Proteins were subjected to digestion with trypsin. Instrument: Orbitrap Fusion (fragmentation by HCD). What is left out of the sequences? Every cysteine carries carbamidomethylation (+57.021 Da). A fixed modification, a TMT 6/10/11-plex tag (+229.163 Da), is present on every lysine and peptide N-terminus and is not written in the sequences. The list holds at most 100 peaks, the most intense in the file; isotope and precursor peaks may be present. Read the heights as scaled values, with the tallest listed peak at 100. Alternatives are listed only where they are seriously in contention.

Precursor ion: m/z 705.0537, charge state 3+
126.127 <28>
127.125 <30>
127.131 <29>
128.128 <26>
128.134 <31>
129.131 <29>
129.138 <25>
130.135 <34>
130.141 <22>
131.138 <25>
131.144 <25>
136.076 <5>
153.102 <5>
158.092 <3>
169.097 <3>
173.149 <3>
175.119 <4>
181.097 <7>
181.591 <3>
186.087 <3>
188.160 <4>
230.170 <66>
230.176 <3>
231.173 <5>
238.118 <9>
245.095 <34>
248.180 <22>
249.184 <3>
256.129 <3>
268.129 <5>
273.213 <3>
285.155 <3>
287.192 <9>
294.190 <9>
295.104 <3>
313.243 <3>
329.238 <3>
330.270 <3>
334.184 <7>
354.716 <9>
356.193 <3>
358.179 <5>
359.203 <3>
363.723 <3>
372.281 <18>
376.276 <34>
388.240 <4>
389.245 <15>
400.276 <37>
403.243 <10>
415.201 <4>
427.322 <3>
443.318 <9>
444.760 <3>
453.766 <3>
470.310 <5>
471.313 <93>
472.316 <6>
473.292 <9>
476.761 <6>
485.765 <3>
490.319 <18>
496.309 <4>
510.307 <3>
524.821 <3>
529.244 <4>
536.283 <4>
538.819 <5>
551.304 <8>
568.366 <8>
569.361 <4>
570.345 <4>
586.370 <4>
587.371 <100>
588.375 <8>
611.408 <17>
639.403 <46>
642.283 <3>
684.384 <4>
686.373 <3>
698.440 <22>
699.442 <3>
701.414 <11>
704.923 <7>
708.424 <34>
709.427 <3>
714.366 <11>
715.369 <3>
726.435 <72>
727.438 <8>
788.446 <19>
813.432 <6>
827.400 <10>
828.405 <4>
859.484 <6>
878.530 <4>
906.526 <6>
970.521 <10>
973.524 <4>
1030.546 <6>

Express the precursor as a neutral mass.
First m/z − 1.00728, then × 3: 2112.139 Da.

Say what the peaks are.
y1+ 376.276
y2+ 490.319
y3+ 587.371
y3++ 294.190
y4+ 701.414
y5+ 788.446
y6+ 859.484
y7+ 973.524
y8+ 1030.546
b1+ 287.192
b2+ 400.276
b3+ 471.313
b4+ 568.366
b5+ 639.403
b6+ 726.435
b8+ 970.521
y2-NH3+ 473.292
y3-H2O+ 569.361
y3-NH3+ 570.345
y4-NH3+ 684.384
b6-H2O+ 708.424
b8-CH4SO+ 906.526
a2+ 372.281
a3+ 443.318
a5+ 611.408
a6+ 698.440
internal-NA-CO 158.092
internal-AP 169.097
internal-NA 186.087
internal-PAS-H2O 238.118
internal-PM[Oxidation] 245.095
internal-PAS 256.129
internal-LGN 285.155
internal-LGNA 356.193
internal-PM[Oxidation]L 358.179
internal-PM[Oxidation]LG 415.201
internal-PM[Oxidation]LGN 529.244
whole tag 230.170
reporter ion 126.127
reporter ion 127.125
reporter ion 127.131
reporter ion 128.128
reporter ion 128.134
reporter ion 129.131
reporter ion 129.138
reporter ion 130.135
reporter ion 130.141
reporter ion 131.138
reporter ion 131.144
whole tag M+1 231.173
b3+ M+1 472.316
y3+ M+1 588.375
a6+ M+1 699.442
b6-H2O+ M+1 709.427
b6+ M+1 727.438

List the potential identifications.
GIAPASPM[Oxidation]LGNASNPNK
Confidence: 99%
Not ruled out: none

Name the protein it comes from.
MAP/microtubule affinity-regulating kinase 3 (Mark3, Q8VHF0), residues 464 to 480.

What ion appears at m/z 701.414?
The m/z 701.414 peak is y4+, meaning the last 4 residues (NPNK), charge 1+.

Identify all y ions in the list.
y1, y2, y3, y4, y5, y6, y7 and y8.

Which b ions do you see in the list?
b1, b2, b3, b4, b5, b6 and b8.